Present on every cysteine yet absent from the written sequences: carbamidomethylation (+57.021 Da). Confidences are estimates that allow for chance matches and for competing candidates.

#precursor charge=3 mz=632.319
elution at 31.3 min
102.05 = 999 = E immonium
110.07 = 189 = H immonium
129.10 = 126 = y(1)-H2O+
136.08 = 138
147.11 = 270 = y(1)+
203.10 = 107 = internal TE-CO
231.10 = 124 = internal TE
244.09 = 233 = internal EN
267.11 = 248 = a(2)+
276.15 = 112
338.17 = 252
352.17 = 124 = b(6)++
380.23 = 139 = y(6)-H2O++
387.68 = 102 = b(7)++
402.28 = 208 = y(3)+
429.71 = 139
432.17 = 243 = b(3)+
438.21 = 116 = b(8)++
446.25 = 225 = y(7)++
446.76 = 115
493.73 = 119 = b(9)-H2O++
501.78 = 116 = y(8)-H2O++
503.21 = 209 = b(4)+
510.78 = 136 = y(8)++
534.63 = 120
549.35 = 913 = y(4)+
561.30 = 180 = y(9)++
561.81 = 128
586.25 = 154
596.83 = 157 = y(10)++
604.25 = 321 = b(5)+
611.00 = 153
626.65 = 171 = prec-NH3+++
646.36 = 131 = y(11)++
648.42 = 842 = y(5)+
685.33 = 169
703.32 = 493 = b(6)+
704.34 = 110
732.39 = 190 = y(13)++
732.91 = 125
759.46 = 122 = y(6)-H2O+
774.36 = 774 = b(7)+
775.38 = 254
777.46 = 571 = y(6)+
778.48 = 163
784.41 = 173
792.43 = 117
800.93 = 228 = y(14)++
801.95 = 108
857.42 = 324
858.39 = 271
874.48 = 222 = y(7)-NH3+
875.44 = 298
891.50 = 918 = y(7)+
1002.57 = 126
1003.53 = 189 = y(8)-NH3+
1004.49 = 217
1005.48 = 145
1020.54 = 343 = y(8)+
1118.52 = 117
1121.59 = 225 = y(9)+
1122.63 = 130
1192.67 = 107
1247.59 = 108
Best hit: M(+15.99)FHATVATENEVFRVK
Estimated probability: 99%
Close rivals: none in contention
Mods: oxidation on M1 | Calculated mass: 1893.9407 Da | Explained intensity: 72% | Bond coverage: 13 of 15 | Neutral mass: 1893.935 Da

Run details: Organism(s): Homo sapiens. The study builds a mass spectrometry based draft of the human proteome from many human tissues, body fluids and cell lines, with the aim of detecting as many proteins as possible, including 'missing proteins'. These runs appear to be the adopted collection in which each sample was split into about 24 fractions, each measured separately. The proteins were cleaved with trypsin. The method of fragmentation was HCD.